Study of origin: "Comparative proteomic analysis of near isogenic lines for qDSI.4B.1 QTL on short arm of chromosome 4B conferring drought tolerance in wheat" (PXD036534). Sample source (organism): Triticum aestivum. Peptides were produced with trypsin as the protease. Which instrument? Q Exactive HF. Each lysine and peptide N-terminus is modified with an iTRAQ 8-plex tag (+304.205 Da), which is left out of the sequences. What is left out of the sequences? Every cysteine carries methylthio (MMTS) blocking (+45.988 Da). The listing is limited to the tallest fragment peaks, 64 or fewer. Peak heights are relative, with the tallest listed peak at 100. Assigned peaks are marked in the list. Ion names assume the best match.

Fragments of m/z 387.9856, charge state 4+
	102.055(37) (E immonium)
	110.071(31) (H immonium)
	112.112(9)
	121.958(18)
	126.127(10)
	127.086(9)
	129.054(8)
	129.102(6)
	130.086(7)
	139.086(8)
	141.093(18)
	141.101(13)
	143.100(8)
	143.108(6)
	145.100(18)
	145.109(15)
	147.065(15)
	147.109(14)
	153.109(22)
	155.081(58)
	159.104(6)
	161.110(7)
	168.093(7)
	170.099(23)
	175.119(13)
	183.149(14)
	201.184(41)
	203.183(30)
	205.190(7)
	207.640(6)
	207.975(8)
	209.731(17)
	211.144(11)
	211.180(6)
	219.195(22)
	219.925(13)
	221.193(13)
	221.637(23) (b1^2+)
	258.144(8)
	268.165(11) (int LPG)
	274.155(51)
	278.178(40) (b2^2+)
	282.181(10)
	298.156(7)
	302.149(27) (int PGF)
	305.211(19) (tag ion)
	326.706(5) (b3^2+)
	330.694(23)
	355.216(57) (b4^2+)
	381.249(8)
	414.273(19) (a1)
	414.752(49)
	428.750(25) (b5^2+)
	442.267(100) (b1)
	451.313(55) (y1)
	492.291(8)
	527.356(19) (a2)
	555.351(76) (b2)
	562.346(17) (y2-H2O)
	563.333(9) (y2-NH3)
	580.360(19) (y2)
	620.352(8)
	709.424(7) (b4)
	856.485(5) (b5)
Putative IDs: {"HLPGFIEK": "high, 90%"}
Modified residues: only the fixed ones
Theoretical neutral mass: 1547.9285 Da
Error: -9.8 ppm
Share of listed intensity explained: 47%
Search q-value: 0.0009